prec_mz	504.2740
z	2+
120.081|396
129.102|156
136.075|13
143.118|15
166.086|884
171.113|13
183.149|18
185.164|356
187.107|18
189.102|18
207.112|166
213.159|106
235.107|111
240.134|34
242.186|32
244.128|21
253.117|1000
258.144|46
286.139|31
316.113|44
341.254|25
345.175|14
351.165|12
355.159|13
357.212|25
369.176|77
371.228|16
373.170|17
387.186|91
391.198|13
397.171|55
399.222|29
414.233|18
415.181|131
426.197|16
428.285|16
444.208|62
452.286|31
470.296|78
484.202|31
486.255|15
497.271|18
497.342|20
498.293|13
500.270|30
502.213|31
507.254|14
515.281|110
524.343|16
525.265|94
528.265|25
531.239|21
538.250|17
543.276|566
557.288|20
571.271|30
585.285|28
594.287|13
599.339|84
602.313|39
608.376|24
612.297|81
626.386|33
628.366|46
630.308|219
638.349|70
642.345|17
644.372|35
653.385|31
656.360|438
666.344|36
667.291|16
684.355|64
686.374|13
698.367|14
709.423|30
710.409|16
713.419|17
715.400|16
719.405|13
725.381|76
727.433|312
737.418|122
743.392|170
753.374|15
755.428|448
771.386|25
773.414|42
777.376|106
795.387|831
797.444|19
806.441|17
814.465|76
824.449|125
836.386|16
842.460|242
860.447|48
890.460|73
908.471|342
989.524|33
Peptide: VLKEEGVSF
P(correct): 99%
Theoretical neutral mass: 1006.5335 Da
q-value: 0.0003
Source protein: DNA-dependent protein kinase catalytic subunit (PRKDC, P78527)
Residues: 1211-1219
Measured neutral mass: 1006.533 Da
Ions assigned: 166.09 y1 +F; 253.12 y2 +S; 538.25 y5 +EGV; 667.29 y6 +E; 795.39 y7 +K; 908.47 y8 +L; 213.16 b2 +VL; 341.25 b3 +K; 470.30 b4 +E; 599.34 b5 +E; 656.36 b6 +G; 755.43 b7 +V; 842.46 b8 +S; 235.11 y2-H2O; 391.20 y4-H2O; 777.38 y7-H2O; 890.46 y8-H2O; 452.29 b4-H2O; 638.35 b6-H2O; 737.42 b7-H2O; 824.45 b8-H2O; 185.16 a2; 628.37 a6; 727.43 a7; 814.47 a8; 187.11 int(VS); 240.13 int(KE-H2O); 242.19 int(LK); 244.13 int(GVS); 258.14 int(KE); 286.14 int(EGV); 316.11 int(EEG); 369.18 int(KEE-H2O); 371.23 int(LKE); 373.17 int(EGVS); 387.19 int(KEE); 415.18 int(EEGV); 444.21 int(KEEG); 500.27 int(LKEE); 120.08 immonium F

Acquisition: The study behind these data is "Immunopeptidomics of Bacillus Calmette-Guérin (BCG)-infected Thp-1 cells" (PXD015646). Conditions of this sample: organism: Homo sapiens infected with Mycobacterium bovis BCG; strain: THP-1; material: macrophage-like cells (PMA-differentiated); treatment: infection with BCG-GFP; extract: HLA class I-bound peptides (W6/32 immunoprecipitation); fraction: pooled odd HPLC fractions. Prep note: protease digestion skipped. What were the spectra measured on? Orbitrap Fusion Lumos.